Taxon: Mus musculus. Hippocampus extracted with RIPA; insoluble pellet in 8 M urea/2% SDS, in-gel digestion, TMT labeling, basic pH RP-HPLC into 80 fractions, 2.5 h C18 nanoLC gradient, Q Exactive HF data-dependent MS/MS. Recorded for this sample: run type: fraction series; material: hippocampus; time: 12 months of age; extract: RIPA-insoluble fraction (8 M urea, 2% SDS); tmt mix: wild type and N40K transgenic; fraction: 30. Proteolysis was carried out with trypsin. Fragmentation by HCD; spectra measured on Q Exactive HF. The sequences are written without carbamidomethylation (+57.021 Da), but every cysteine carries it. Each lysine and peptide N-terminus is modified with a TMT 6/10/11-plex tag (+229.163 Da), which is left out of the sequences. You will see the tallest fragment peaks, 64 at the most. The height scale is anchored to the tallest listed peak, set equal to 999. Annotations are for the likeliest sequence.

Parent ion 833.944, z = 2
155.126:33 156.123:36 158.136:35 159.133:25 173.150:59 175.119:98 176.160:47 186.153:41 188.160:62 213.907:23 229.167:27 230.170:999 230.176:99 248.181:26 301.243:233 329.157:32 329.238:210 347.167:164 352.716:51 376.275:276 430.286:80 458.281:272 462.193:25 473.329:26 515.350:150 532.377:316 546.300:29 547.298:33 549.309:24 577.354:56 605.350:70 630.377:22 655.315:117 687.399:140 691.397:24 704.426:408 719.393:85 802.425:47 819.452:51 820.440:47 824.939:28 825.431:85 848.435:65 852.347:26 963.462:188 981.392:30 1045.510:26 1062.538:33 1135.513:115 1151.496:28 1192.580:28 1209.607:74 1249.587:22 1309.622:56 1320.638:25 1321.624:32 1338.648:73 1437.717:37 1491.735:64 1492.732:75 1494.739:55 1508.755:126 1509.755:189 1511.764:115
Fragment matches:
- 376.275: y1 +K
- 532.377: y2 +R
- 704.426: y4 +GD
- 819.452: y5 +D
- 1062.538: y7 +NE
- 1209.607: y8 +F
- 1338.648: y9 +E
- 329.238: b1 +V
- 458.281: b2 +E
- 605.350: b3 +F
- 719.393: b4 +N
- 848.435: b5 +E
- 963.462: b6 +D
- 1135.513: b8 +GD
- 515.350: y2-NH3
- 630.377: y3-NH3
- 687.399: y4-NH3
- 802.425: y5-NH3
- 1045.510: y7-NH3
- 1192.580: y8-NH3
- 1320.638: y9-H2O
- 1321.624: y9-NH3
- 301.243: a1
- 430.286: a2
- 577.354: a3
- 691.397: a4
- 820.440: a5
- 824.939: prec-H2O^2
- 825.431: prec-NH3^2
- 329.157: internal GDR
- 230.170: intact tag
Plausible peptides:
#1 VEFNEDGDRK 0.99
Modified residues: only the fixed ones
Formula: C66[13C]8H117N17[15N]2O24
Calculated monoisotopic mass: 1665.8728 Da
Matched intensity: 69%
Measured neutral mass: 1665.873 Da
Order not shown by the fragments: G7-D8